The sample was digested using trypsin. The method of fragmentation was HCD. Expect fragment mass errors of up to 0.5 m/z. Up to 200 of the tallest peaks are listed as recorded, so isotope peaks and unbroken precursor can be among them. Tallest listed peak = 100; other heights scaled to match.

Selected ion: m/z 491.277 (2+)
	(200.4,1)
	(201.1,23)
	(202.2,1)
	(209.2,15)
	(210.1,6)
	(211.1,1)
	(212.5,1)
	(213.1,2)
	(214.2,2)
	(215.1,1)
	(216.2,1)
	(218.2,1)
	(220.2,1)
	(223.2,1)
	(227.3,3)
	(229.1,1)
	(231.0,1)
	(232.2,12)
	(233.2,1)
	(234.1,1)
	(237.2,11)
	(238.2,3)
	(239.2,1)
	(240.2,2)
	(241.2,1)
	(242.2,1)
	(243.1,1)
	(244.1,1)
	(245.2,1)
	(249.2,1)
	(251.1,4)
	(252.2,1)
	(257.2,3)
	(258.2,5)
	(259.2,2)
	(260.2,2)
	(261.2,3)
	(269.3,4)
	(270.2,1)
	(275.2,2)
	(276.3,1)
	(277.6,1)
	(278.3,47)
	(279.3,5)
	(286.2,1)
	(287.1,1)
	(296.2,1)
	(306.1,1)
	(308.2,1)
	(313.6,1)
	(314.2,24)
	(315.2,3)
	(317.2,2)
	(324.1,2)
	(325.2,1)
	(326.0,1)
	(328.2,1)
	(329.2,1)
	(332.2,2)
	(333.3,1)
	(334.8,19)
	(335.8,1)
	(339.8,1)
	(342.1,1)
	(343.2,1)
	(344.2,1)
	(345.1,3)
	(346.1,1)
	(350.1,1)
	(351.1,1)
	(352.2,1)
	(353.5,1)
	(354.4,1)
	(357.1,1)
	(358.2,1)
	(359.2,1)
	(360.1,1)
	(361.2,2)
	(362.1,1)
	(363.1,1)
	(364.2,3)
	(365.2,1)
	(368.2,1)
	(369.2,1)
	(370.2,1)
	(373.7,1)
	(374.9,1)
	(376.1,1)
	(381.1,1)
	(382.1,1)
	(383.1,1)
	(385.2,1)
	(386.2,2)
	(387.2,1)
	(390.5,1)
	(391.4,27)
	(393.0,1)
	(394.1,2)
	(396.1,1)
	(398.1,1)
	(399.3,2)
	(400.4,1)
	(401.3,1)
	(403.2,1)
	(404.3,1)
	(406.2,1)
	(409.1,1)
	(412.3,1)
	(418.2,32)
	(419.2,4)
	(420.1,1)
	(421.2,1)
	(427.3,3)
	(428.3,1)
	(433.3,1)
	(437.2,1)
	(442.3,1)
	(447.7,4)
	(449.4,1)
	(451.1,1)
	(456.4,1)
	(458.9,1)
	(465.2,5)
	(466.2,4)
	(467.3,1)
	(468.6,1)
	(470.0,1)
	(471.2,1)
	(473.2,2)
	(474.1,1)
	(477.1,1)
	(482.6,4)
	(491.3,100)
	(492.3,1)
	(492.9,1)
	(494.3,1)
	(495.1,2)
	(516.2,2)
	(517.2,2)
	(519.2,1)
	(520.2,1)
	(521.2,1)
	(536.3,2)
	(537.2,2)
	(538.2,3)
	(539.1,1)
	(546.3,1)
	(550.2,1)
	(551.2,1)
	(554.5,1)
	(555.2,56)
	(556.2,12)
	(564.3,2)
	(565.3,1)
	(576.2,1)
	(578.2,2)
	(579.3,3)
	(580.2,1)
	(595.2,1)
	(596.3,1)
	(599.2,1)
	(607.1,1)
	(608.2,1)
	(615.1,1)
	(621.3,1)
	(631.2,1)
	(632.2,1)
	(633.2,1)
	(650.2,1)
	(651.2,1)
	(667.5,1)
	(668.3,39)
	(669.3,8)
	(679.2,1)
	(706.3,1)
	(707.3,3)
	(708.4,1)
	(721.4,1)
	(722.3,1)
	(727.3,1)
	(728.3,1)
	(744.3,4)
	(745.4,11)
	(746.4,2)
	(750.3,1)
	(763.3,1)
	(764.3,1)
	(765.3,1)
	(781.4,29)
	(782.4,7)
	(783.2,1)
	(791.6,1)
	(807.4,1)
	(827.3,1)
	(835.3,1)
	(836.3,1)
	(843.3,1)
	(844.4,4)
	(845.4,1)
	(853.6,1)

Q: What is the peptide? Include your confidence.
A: SIIIHGEGR - very high

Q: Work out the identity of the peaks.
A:
201.1  b2
232.2  y2
278.3  y5^2+
296.2  b3-H2O
314.2  b3
334.8  y6^2+
361.2  y3
362.1  y3 isotope
391.4  y7^2+
418.2  y4
419.2  y4 isotope
427.3  b4
428.3  b4 isotope
538.2  y5-NH3
539.1  y5-NH3 isotope
555.2  y5
556.2  y5 isotope
564.3  b5
565.3  b5 isotope
651.2  y6-NH3
668.3  y6
669.3  y6 isotope
781.4  y7
782.4  y7 isotope

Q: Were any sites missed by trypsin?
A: Count: 0.

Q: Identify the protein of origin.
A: Probable enoyl-CoA hydratase (fadB, P94549), residues 48 to 56.